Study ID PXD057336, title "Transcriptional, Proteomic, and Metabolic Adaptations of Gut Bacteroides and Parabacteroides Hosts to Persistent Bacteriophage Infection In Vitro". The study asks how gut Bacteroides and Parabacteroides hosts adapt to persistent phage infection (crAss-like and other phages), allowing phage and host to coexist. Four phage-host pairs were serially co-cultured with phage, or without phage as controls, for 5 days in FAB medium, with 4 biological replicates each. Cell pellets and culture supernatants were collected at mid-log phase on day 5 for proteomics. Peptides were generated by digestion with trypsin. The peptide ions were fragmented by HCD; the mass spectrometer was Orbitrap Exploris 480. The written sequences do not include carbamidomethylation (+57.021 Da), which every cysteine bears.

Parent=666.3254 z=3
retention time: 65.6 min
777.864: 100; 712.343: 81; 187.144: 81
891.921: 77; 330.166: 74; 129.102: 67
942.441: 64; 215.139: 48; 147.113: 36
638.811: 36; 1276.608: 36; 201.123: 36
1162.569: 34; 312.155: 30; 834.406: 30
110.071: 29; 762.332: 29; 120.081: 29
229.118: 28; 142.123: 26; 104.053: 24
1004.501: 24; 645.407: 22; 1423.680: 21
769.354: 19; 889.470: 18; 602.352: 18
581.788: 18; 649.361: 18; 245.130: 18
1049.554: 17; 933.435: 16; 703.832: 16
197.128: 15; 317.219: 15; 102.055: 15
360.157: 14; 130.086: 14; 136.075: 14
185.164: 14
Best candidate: ITDIMFNGTDEDLRQTK
Confidence in the match: 99%
Lower-ranked matches: -
Molecular formula: C84H137N23O31S
Monoisotopic mass: 1995.9572 Da
Backbone bonds with an ion: 11 of 16
Order taken from the database: G8-T9, E11-D12, L13-T16
Assignments: imm(E) at 102.06; imm(M) at 104.05; imm(F) at 120.08; y1-H2O at 129.10; y1-NH3 at 130.09; y1 at 147.11; a2 at 187.14; b2-H2O at 197.13; internal-DI-CO at 201.12; b2 at 215.14; internal-DI at 229.12; internal-IM at 245.13; b3-H2O at 312.16; b3 at 330.17; internal-DIM at 360.16; y10^2 at 581.79; y11^2 at 638.81; y5 at 645.41; y12-NH3^2 at 703.83; y12^2 at 712.34; y13-NH3^2 at 769.35; y13^2 at 777.86; y14^2 at 834.41; y7 at 889.47; y15^2 at 891.92; y16-H2O^2 at 933.44; y16^2 at 942.44; y8 at 1004.50; y10 at 1162.57; y11 at 1276.61; y12 at 1423.68